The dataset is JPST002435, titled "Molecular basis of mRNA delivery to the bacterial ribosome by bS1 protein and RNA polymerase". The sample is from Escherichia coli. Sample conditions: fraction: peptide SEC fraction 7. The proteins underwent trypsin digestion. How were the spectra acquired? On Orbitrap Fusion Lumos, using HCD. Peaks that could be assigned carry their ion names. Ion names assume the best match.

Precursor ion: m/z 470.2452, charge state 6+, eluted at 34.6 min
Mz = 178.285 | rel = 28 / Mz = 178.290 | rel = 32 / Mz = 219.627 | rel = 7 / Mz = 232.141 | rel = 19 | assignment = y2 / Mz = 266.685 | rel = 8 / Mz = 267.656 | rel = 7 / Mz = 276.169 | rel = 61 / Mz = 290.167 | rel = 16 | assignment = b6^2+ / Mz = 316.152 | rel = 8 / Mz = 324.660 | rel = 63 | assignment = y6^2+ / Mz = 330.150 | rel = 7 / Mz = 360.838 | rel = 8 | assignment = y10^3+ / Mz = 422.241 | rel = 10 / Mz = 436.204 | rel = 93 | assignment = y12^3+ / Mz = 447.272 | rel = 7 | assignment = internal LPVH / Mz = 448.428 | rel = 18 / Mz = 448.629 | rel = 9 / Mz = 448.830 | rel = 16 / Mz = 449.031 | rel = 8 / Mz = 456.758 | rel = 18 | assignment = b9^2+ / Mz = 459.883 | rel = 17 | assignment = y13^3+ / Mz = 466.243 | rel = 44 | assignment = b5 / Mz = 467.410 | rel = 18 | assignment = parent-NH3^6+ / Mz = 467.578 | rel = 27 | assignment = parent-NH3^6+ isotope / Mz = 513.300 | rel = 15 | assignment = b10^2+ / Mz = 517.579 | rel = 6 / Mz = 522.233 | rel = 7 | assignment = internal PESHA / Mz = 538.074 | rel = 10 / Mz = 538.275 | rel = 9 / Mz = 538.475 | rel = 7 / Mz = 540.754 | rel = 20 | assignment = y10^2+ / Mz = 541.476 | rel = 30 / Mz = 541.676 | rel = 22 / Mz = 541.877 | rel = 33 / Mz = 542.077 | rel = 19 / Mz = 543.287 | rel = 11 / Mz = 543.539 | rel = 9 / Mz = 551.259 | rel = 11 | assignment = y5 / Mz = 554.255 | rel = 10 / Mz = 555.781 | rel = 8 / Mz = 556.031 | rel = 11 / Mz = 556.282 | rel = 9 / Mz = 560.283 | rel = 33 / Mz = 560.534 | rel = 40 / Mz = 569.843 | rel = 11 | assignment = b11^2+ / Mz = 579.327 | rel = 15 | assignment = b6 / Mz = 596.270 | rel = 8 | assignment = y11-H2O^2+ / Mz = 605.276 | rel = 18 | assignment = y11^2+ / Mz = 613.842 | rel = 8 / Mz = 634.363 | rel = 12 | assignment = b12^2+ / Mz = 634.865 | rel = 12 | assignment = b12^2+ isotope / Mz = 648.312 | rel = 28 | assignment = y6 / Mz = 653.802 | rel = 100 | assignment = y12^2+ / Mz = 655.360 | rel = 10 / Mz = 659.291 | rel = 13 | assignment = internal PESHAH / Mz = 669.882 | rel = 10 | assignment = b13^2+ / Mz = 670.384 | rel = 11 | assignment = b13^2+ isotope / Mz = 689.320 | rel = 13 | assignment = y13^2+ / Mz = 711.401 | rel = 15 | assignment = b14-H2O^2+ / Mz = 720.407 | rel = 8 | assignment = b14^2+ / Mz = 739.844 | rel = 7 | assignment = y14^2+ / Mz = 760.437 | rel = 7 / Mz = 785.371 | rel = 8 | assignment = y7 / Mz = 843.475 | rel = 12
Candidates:
1. LSHGALPVHLIEATAPESHAHPGFDGR: 0.99
Elemental formula: C125H190N38O37; Intensity explained: 56%; Bonds covered: 15 of 26; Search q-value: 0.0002; Source protein: 2-octaprenyl-6-methoxyphenol hydroxylase (ubiH, P25534); Position in protein: 22-48; Measured neutral mass: 2815.428 Da; Residues whose order the peaks leave open: L1-A5, P7-H9, S18-A20, G23-D25, G26-R27